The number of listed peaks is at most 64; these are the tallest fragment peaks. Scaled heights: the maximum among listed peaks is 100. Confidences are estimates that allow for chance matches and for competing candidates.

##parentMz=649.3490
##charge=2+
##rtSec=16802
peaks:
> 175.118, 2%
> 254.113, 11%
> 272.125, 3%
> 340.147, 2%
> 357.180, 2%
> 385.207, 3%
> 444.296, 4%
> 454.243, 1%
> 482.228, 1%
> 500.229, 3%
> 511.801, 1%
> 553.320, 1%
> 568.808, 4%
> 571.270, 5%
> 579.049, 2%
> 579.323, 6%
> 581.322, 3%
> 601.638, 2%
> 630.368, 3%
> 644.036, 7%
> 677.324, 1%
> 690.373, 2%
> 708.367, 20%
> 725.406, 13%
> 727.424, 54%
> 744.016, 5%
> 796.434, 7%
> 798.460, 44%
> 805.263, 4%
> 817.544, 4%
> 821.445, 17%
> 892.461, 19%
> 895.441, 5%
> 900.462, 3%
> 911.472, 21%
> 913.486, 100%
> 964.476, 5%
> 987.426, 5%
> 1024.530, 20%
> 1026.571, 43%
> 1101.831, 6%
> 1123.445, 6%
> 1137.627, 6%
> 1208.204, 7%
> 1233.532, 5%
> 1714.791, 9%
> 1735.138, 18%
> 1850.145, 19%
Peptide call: [Acetyl]-TQIDAPWGIVR
P(correct): 0.99
Not ruled out: nothing close
Mods: acetylation on the N-terminus | Molecular formula: C59H92N16O17 | Monoisotopic mass: 1296.6826 Da | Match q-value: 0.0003 | Measured neutral mass: 1296.683 Da
Fragment assignments: y1 at 175.118, y4 at 444.296, y5 at 630.368, y6 at 727.424, y7 at 798.460, y8 at 913.486, y9 at 1026.571, b2 at 272.125, b3 at 385.207, b4 at 500.229, b5 at 571.270, y10-H2O++ at 568.808, b2-H2O at 254.113, b4-H2O at 482.228, int. PWGI at 454.243

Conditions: The sample was taken from Physcomitrium patens. Protease: trypsin. Run on LTQ Orbitrap Velos.